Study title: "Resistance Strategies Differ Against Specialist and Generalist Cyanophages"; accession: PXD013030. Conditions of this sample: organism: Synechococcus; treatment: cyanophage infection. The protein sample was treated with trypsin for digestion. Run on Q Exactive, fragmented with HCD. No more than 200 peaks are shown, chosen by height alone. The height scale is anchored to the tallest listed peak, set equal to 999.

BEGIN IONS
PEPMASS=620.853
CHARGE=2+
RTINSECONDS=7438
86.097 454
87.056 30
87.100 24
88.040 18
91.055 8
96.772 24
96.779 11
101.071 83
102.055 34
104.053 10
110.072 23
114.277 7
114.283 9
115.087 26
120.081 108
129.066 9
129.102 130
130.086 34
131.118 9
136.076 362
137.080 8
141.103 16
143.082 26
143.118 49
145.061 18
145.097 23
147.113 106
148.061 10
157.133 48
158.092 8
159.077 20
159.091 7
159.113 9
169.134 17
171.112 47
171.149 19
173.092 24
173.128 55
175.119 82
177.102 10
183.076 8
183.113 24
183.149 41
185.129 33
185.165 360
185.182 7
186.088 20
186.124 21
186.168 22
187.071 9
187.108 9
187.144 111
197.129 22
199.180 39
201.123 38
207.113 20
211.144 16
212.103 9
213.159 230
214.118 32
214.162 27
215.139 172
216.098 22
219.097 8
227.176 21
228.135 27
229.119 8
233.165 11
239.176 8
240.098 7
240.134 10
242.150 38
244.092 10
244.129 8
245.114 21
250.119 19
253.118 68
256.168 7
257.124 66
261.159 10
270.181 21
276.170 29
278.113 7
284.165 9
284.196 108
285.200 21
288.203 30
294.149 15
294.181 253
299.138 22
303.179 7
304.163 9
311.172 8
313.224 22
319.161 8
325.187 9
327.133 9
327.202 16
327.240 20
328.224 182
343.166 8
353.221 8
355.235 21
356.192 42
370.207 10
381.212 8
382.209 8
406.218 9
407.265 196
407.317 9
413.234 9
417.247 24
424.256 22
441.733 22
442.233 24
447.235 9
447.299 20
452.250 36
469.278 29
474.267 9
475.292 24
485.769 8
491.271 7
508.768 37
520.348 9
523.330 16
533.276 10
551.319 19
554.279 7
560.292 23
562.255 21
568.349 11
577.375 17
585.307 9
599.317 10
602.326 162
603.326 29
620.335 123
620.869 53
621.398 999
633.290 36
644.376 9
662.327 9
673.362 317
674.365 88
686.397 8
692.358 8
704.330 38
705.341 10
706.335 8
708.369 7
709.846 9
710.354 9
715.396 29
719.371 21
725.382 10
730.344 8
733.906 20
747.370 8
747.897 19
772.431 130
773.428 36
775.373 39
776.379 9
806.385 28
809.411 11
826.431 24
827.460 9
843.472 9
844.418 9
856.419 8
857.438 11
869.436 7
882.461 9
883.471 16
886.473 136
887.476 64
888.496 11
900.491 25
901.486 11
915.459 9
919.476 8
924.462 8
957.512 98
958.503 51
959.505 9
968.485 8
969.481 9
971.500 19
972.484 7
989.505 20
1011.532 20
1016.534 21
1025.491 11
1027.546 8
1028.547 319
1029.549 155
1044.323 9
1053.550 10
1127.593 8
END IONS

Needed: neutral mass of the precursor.
1239.691 Da, the result of (m/z minus 1.00728) times 2.

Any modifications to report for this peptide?
None.

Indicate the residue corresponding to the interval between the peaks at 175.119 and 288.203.
Gap of 113.084 observed, consistent with residue mass 113.084 for leucine or isoleucine (L/I).

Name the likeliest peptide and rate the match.
LVGAQGLQGELR (firm, 99%)

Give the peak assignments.
86.097: L/I immonium, 87.100: L/I immonium 13C, 101.071: Q immonium, 102.055: E immonium, 158.092: y1-17, 175.119: y1, 185.165: a2, 213.159: b2, 214.162: b2 13C, 228.135: internal-VGA, 257.124: internal-GAQ, 270.181: b3, 288.203: y2, 356.192: internal-VGAQ, 370.207: internal-AQGL, 417.247: y3, 442.233: y8-17^2, 452.250: b5-17, 469.278: b5, 474.267: y4, 602.326: y5, 603.326: y5 13C, 772.431: y7, 773.428: y7 13C, 883.471: y8-17, 900.491: y8, 1028.547: y10, 1029.549: y10 13C

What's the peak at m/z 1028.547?
m/z 1028.547: y10, the last 10 residues (GAQGLQGELR), charge 1+.